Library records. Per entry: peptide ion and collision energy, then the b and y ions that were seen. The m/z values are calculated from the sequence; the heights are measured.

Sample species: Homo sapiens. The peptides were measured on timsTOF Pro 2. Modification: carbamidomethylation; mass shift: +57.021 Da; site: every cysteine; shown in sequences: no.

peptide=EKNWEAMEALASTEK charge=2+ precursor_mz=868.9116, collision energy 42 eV
372.188	100	b3
377.203	81	y3
464.235	42	y4
535.272	49	y5
558.267	49	b4
648.356	65	y6
719.393	51	y7
758.347	58	b6
848.436	89	y8
979.477	52	y9
1050.514	65	y10
1089.467	58	b9
1179.556	13	y11
1365.635	72	y12
1479.678	57	y13

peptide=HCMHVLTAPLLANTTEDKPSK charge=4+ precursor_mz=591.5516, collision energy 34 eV
298.097	46	b2
331.198	45	y3
333.136	56	b5++
429.137	75	b3
440.202	100	b7++
459.293	69	y4
475.720	68	b8++
510.254	75	y9++
524.247	64	b9++
545.772	31	y10++
566.196	27	b4
574.320	33	y5
580.789	43	b10++
665.265	47	b5
672.849	55	b12++
703.362	56	y6
742.901	10	y14++
778.349	43	b6
804.410	77	y7
879.396	35	b7
905.457	51	y8
950.434	50	b8
968.031	60	y18++
1019.500	28	y9
1090.537	48	y10
1203.622	27	y11
1458.734	47	b13

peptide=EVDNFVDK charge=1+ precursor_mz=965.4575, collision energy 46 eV
361.208	57	y3
458.188	57	b4
508.277	9	y4
605.257	84	b5
622.320	70	y5
704.325	100	b6
737.346	59	y6

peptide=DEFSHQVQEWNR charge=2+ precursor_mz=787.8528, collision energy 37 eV
245.077	57	b2
289.162	67	y2
392.145	100	b3
475.241	34	y3
604.284	82	y4
616.236	40	b5
732.342	71	y5
744.295	59	b6
831.411	74	y6
843.363	86	b7
959.469	44	y7
971.422	45	b8
1096.528	64	y8
1100.464	80	b9
1183.560	78	y9

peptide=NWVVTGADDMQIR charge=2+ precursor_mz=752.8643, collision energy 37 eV
301.130	61	b2
400.198	95	b3
416.262	41	y3
499.266	28	b4
547.302	47	y4
600.314	40	b5
657.336	25	b6
662.329	47	y5
777.356	53	y6
848.393	31	y7
905.415	28	y8
1006.462	100	y9
1105.531	38	y10
1204.599	37	y11
1330.610	7	b12

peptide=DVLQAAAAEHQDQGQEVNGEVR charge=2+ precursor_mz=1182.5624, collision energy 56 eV
328.187	60	b3
460.251	76	y4
527.282	67	b5
574.294	100	y5
598.320	71	b6
669.357	62	b7
673.363	75	y6
740.394	46	b8
802.405	44	y7
987.485	70	y9
1115.544	80	y10
1230.571	62	y11
1249.581	28	b12
1624.731	7	y14

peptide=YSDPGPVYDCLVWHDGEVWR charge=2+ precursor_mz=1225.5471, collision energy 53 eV
460.267	100	y3
589.309	41	y4
617.257	67	b6
646.331	58	y5
716.325	59	b7
761.358	83	y6
898.417	38	y7
1084.496	41	y8
1456.679	27	y11

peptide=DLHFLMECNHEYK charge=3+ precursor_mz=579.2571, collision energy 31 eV
366.177	100	b3
425.679	58	y6++
439.219	44	y3
513.246	51	b4
576.278	29	y4
626.330	94	b5
649.276	32	b10++
685.797	50	y10++
690.321	39	y5
713.798	42	b11++
757.370	35	b6
795.329	37	b12++
850.351	25	y6
886.413	31	b7
979.394	58	y7
1110.434	57	y8
1223.518	57	y9

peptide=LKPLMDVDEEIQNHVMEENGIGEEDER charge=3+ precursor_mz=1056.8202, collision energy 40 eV
419.188	79	y3
548.231	59	y4
734.295	61	y6
912.486	66	b8
1018.444	67	y9
1147.486	100	y10
1170.571	92	b10
1236.035	90	y21++
1276.529	58	y11
1407.569	70	y12
1415.611	74	y24++
1464.137	71	y25++